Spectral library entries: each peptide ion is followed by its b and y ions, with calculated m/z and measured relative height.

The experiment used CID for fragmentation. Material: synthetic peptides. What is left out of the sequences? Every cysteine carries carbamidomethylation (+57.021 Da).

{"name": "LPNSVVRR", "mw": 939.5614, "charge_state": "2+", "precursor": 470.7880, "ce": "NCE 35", "moz": [175.119, 211.144, 308.698, 325.187, 331.220, 365.720, 383.732, 412.219, 414.246, 430.288, 511.287, 529.357, 610.356, 616.389, 730.432, 766.457, 827.485], "rel_int": [2500, 1817, 568, 341, 227, 1817, 227, 568, 9999, 1136, 341, 454, 227, 1704, 2614, 3296, 114], "annotation": ["y1+", "b2+", "y5++", "b3+", "y2+", "y6++", "b7++", "b4+", "y7++", "y3+", "b5+", "y4+", "b6+", "y5+", "y6+", "b7+", "y7+"]}

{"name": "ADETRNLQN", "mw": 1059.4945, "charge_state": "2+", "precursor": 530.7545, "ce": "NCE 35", "moz": [187.071, 261.119, 316.114, 344.156, 373.201, 374.203, 400.698, 417.162, 437.723, 464.728, 488.246, 573.263, 644.347, 687.306, 745.395, 800.390, 874.438, 928.448], "rel_int": [500, 1600, 500, 700, 100, 400, 500, 100, 1300, 9999, 800, 1200, 800, 800, 1100, 6401, 300, 9301], "annotation": ["b2+", "y2+", "b3+", "b6++", "y6++", "y3+", "b7++", "b4+", "y7++", "b8++", "y4+", "b5+", "y5+", "b6+", "y6+", "b7+", "y7+", "b8+"]}

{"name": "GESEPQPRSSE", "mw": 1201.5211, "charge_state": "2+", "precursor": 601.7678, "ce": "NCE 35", "moz": [187.071, 235.092, 274.103, 322.124, 400.698, 403.146, 465.220, 478.226, 500.199, 508.736, 528.241, 573.257, 575.278, 628.257, 703.337, 800.390, 881.411, 929.432, 968.443, 1016.464, 1055.475], "rel_int": [300, 200, 400, 200, 3300, 1400, 400, 600, 1000, 1700, 2400, 100, 5297, 2099, 400, 9999, 300, 400, 200, 400, 500], "annotation": ["b2+", "y2+", "b3+", "y3+", "y7++", "b4+", "y8++", "y4+", "b5+", "y9++", "b10++", "y10++", "y5+", "b6+", "y6+", "y7+", "b8+", "y8+", "b9+", "y9+", "b10+"]}

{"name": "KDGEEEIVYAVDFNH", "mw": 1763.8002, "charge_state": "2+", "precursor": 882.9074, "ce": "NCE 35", "moz": [270.120, 401.185, 417.188, 430.193, 433.196, 450.719, 482.730, 532.215, 559.236, 567.769, 617.304, 631.283, 674.817, 688.278, 702.321, 732.836, 748.351, 801.362, 805.373, 818.860, 865.384, 900.431, 964.452, 1063.494, 1077.536, 1134.531, 1206.579, 1233.600, 1335.622, 1348.627, 1495.695, 1521.686, 1609.738, 1636.713], "rel_int": [600, 200, 1899, 700, 200, 600, 100, 3999, 900, 300, 100, 2400, 200, 1100, 8500, 200, 200, 4499, 400, 200, 9999, 5000, 5200, 3899, 1800, 2900, 1200, 4499, 800, 2800, 1200, 800, 2199, 1000], "annotation": ["y2+", "b7++", "y3+", "b4+", "y7++", "b8++", "y8++", "y4+", "b5+", "b10++", "b11++", "y5+", "b12++", "b6+", "y6+", "y12++", "b13++", "b7+", "b14++", "y14++", "y7+", "b8+", "y8+", "b9+", "y9+", "b10+", "y10+", "b11+", "y11+", "b12+", "b13+", "y13+", "b14+", "y14+"]}